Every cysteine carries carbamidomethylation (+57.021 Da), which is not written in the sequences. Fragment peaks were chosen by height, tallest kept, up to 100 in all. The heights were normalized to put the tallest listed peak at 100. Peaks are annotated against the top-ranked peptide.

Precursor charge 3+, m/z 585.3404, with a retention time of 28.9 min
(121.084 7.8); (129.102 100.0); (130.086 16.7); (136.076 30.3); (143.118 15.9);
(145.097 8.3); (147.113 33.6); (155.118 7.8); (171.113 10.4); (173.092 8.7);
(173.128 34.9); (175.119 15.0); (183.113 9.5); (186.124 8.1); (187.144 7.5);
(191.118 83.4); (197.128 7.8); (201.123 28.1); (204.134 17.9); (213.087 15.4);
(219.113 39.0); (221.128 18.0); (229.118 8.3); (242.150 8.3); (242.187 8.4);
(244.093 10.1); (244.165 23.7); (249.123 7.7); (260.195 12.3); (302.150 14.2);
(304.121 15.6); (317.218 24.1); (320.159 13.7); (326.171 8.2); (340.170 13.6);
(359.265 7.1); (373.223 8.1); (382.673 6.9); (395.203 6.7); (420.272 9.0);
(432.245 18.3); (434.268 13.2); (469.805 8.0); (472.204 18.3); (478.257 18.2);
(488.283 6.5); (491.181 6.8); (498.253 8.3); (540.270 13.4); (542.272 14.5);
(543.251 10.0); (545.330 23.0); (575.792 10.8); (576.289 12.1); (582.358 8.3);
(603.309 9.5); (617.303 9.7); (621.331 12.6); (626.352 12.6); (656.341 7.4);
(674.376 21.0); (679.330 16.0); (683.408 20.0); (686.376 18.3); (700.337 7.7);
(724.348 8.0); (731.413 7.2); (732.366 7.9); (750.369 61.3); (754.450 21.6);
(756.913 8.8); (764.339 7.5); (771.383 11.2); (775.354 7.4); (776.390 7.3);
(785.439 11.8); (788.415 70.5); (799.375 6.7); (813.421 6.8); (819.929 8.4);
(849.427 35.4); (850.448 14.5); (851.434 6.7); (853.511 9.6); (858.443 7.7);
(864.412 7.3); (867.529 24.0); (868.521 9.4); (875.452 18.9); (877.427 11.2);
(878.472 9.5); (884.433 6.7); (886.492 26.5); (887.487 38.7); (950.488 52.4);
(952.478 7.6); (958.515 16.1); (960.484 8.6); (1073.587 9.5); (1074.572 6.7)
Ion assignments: y(1)-H2O 129.102, y(1)-NH3 130.086, y(1) 147.113, y(2)-H2O 186.124, y(2) 204.134, b(2) 242.187, y(3) 317.218, internal-PDL 326.171, y(4) 432.245, b(8)++ 434.268, internal-NELD 472.204, internal-PDLTA 498.253, y(5) 545.330, b(5) 582.358, y(6) 674.376, y(14)++ 756.913, y(7)-NH3 771.383, y(7) 788.415, b(8) 867.529, y(8) 887.487, y(9) 958.515
Leading candidate: IKKPDLTAVNELDLGK
Estimated confidence: 98%
Runners-up: none in contention
PTMs: none
Chemical formula: C78H136N20O25
Calculated mass: 1752.9985 Da
Mass error: +0.5 ppm
Share of listed intensity explained: 30%
Cleavages seen: 11 of 15
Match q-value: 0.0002

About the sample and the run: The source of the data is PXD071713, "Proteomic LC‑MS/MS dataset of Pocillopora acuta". The sample was obtained from Pocillopora acuta. Recorded for this sample: material: whole larvae (pool of 10); time: stage 4 settler. The digesting enzyme was trypsin. MS2 spectra: HCD, acquired on Q Exactive HF.